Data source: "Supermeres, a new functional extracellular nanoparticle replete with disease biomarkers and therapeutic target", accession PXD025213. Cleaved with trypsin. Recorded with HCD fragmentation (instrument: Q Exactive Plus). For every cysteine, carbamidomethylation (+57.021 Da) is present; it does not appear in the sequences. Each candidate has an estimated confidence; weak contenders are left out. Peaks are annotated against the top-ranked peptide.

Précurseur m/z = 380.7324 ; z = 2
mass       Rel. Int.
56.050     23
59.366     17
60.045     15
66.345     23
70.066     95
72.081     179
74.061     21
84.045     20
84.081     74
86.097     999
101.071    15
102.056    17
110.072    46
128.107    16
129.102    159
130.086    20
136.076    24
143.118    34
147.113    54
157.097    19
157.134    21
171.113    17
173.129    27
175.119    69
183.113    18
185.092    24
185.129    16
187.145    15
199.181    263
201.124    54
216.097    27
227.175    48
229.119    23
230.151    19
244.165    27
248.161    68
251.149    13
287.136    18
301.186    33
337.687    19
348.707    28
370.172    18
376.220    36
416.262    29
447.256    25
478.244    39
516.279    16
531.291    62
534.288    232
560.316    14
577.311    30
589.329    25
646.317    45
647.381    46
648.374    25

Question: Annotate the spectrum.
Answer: {"y1 +K": 147.113, "y2 +T": 248.161, "y4 +GA": 376.220, "y5 +A": 447.256, "y6 +S": 534.288, "b2 +LL": 227.175, "y1-H2O": 129.102, "y1-NH3": 130.086, "y2-H2O": 230.151, "y3-H2O": 301.186, "y6-H2O": 516.279, "a2": 199.181, "LS-CO internal": 173.129, "LS-H2O internal": 183.113, "LS internal": 201.124, "SAG internal": 216.097, "SAGA internal": 287.136, "Imm-S": 60.045, "Imm-T": 74.061, "Imm-K-NH3": 84.081, "Imm-L/I": 86.097}

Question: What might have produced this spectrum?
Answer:
* LLSAGATK, probability 0.99

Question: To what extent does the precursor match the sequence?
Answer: Expected m/z 380.7318; deviation +1.6 ppm.

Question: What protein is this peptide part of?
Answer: Ribose-phosphate pyrophosphokinase 2 (PRPS2, P11908), residues 236 to 243.